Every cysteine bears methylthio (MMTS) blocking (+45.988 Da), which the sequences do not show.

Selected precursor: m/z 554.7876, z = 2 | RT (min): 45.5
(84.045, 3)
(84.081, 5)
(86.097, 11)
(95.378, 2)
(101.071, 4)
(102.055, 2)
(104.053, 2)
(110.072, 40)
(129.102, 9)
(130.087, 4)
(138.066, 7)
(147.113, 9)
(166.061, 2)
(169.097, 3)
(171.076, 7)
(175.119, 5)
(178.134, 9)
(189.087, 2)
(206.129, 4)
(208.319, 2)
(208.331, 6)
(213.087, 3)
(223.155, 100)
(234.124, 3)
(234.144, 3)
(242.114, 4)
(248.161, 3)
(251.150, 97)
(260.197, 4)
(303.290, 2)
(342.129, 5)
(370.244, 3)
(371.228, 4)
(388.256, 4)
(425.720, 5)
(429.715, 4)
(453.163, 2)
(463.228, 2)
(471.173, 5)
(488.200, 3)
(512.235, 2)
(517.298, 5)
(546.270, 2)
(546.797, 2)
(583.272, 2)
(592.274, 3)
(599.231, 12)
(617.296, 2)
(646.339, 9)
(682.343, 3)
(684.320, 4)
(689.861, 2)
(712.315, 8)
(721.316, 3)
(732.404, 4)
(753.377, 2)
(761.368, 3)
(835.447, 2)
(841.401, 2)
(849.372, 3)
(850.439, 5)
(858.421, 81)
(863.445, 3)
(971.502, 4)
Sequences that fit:
* HLPDEEQLK 99%
PTMs: none | Molecular formula: C48H77N13O17 | Error: +4.2 ppm | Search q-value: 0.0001 | Taxon: Mus musculus | Measured neutral mass: 1107.561 Da | Residues the ladder does not order: none
Matched peaks:
84.045 → immonium E-H2O
84.081 → immonium K-NH3
86.097 → immonium L/I
101.071 → immonium Q
102.055 → immonium E
110.072 → immonium H
129.102 → y1-H2O
130.087 → y1-NH3
147.113 → y1
213.087 → internal-PD
223.155 → a2
251.150 → b2
260.197 → y2
342.129 → internal-PDE
370.244 → y3-H2O
371.228 → y3-NH3
388.256 → y3
429.715 → y7²⁺
463.228 → b4
471.173 → internal-PDEE
517.298 → y4
546.270 → p-NH3²⁺
592.274 → b5
599.231 → internal-PDEEQ
646.339 → y5
712.315 → internal-PDEEQL
721.316 → b6
761.368 → y6
841.401 → y7-NH3
849.372 → b7
858.421 → y7
971.502 → y8

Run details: Taxonomy: Mus musculus. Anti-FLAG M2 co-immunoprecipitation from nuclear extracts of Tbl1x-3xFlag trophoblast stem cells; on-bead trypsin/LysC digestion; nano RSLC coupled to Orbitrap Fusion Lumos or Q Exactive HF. Sample details: strain: TSGFP trophoblast stem cell line; material: trophoblast stem cells; genotype: Tbl1x-3xFlag overexpression; treatment: PD0325901; dose: 3 µM; extract: anti-FLAG co-immunoprecipitation of nuclear extract, on-bead digest; method: Q Exactive HF. The proteins were cleaved with trypsin. Fragmentation = HCD.